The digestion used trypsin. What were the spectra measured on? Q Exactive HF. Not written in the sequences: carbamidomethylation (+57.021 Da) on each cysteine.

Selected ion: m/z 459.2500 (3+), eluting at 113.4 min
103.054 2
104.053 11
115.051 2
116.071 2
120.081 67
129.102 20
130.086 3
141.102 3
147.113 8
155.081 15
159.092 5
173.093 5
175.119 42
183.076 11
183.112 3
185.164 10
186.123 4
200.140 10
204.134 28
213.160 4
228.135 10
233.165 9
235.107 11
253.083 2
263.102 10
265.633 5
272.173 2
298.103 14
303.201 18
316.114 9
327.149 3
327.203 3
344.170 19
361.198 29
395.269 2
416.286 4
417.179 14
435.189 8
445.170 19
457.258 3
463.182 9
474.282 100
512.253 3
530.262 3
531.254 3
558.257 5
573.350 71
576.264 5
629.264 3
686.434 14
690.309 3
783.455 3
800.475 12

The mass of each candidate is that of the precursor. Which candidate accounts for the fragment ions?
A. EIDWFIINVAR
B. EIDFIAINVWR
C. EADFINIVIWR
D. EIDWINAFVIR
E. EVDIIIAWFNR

Option: C; peptide: EADFINIVIWR. Compare the matched b and y ions: 1 for A, 2 for B, 10 for C, 1 for D and 1 for E.

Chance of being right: 99%
Explained peaks: 120.081 F immonium, 159.092 W immonium, 173.093 a2, 175.119 y1, 183.076 b2-18, 185.164 int. IV-28, 200.140 int. IN-28, 213.160 int. IV, 228.135 int. IN, 235.107 int. DF-28, 263.102 int. DF, 298.103 b3-18, 316.114 b3, 327.203 int. NIV, 344.170 y2-17, 361.198 y2, 435.189 a4, 445.170 b4-18, 457.258 y3-17, 463.182 b4, 474.282 y3, 558.257 b5-18, 573.350 y4, 576.264 b5, 686.434 y5, 690.309 b6, 783.455 y6-17, 800.475 y6